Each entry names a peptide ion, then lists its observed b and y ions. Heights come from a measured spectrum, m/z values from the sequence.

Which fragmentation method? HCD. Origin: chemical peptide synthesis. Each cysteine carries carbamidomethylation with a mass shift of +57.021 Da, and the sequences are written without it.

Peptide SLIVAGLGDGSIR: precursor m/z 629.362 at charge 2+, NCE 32
(175.119 8) <y1>
(201.123 70) <b2>
(288.203 2) <y2>
(314.207 64) <b3>
(375.235 2) <y3>
(413.276 13) <b4>
(432.257 42) <y4>
(484.313 4) <b5>
(541.334 3) <b6>
(547.283 8) <y5>
(604.305 48) <y6>
(717.389 14) <y7>
(774.410 91) <y8>
(845.448 100) <y9>
(944.516 63) <y10>
(1057.600 12) <y11>

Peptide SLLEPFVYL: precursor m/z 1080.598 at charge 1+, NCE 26
(201.123 7) <b2>
(314.207 12) <b3>
(394.234 5) <y3>
(443.250 19) <b4>
(638.355 100) <y5>
(687.371 15) <b6>
(767.397 7) <y6>
(786.440 44) <b7>
(949.503 21) <b8>

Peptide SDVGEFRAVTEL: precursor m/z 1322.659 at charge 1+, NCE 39
(203.066 13) <b2>
(302.135 26) <b3>
(359.156 33) <b4>
(488.199 36) <b5>
(635.267 9) <b6>
(688.399 7) <y6>
(791.368 33) <b7>
(835.467 50) <y7>
(862.405 9) <b8>
(1120.600 100) <y10>
(1191.564 10) <b11>

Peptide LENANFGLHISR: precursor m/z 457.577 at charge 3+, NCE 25
(175.119 5) <y1>
(243.134 53) <b2>
(256.651 6) <y4^2+>
(262.151 16) <y2>
(313.193 2) <y5^2+>
(341.703 6) <y6^2+>
(357.177 5) <b3>
(375.235 14) <y3>
(415.238 13) <y7^2+>
(428.214 2) <b4>
(472.259 28) <y8^2+>
(507.778 33) <y9^2+>
(512.294 26) <y4>
(564.799 100) <y10^2+>
(625.378 7) <y5>
(629.320 37) <y11^2+>
(682.399 32) <y6>
(829.468 15) <y7>
(943.511 12) <y8>
(1014.548 2) <y9>

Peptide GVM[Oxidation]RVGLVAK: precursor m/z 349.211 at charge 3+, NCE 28
(147.113 52) <y1>
(157.097 23) <b2>
(159.113 1) <y3^2+>
(218.150 56) <y2>
(230.620 5) <b4^2+>
(317.218 19) <y3>
(371.750 13) <y7^2+>
(430.302 5) <y4>
(445.268 100) <y8^2+>
(460.234 14) <b4>
(487.324 19) <y5>
(494.802 2) <y9^2+>
(559.302 3) <b5>
(586.392 5) <y6>
(616.324 8) <b6>
(729.408 8) <b7>
(828.476 1) <b8>

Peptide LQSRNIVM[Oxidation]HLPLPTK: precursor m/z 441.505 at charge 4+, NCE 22
(147.113 6) <y1>
(242.150 15) <b2>
(243.145 2) <b4^2+>
(278.179 20) <y5^2+>
(300.167 2) <b5^2+>
(334.721 5) <y6^2+>
(345.213 31) <y3>
(356.709 2) <b6^2+>
(365.862 17) <b9^3+>
(403.250 2) <y7^2+>
(403.557 32) <b10^3+>
(435.908 4) <b11^3+>
(458.297 3) <y4>
(473.603 2) <b12^3+>
(476.768 4) <y8^2+>
(479.761 4) <b8^2+>
(507.957 100) <y13^3+>
(526.302 9) <y9^2+>
(539.636 2) <b14^3+>
(548.290 78) <b9^2+>
(550.643 75) <y14^3+>
(555.350 96) <y5>
(599.326 3) <b5>
(604.832 13) <b10^2+>
(639.866 2) <y11^2+>
(653.358 2) <b11^2+>
(668.434 4) <y6>
(709.900 6) <b12^2+>
(712.410 1) <b6>
(805.493 2) <y7>
(811.478 1) <b7>
(958.514 6) <b8>

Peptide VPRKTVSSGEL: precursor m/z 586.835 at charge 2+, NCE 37
(132.102 81) <y1>
(197.128 49) <b2>
(261.145 11) <y2>
(353.230 22) <b3>
(384.740 12) <b7^2+>
(428.256 16) <b8^2+>
(456.767 27) <b9^2+>
(521.288 94) <b10^2+>
(537.301 35) <y10^2+>
(582.372 42) <b5>
(681.441 57) <b6>
(768.473 48) <b7>
(855.505 28) <b8>
(912.526 99) <b9>
(1041.569 100) <b10>
(1073.595 52) <y10>

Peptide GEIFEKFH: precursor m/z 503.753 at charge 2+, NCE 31
(156.077 38) <y1>
(187.071 54) <b2>
(300.155 25) <b3>
(303.145 28) <y2>
(354.179 24) <y5^2+>
(410.721 56) <y6^2+>
(431.240 20) <y3>
(447.224 3) <b4>
(475.243 6) <y7^2+>
(560.283 43) <y4>
(576.266 2) <b5>
(707.351 100) <y5>
(820.435 25) <y6>
(851.430 7) <b7>

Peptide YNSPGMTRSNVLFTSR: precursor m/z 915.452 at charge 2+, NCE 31
(175.119 100) <y1>
(262.151 13) <y2>
(278.114 65) <b2>
(363.199 27) <y3>
(365.146 27) <b3>
(510.267 25) <y4>
(623.351 26) <y5>
(656.346 8) <y11^2+>
(733.383 75) <y13^2+>
(776.899 32) <y14^2+>
(836.462 12) <y7>
(923.495 61) <y8>
(994.441 8) <b9>
(1207.552 9) <b11>
(1320.636 29) <b12>
(1467.705 23) <b13>

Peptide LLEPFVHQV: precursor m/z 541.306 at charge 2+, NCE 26
(227.175 71) <b2>
(246.145 2) <y2>
(315.174 3) <y5^2+>
(356.218 20) <b3>
(363.700 18) <y6^2+>
(383.204 21) <y3>
(428.222 3) <y7^2+>
(453.271 1) <b4>
(482.272 8) <y4>
(629.341 8) <y5>
(726.393 100) <y6>
(855.436 31) <y7>
(968.520 6) <y8>

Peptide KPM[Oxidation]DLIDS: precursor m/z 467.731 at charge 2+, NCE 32
(106.050 76) <y1>
(221.077 72) <y2>
(226.155 7) <b2>
(244.612 2) <b4^2+>
(301.154 1) <b5^2+>
(373.190 3) <b3>
(488.217 31) <b4>
(601.301 100) <b5>
(714.385 44) <b6>
(829.412 24) <b7>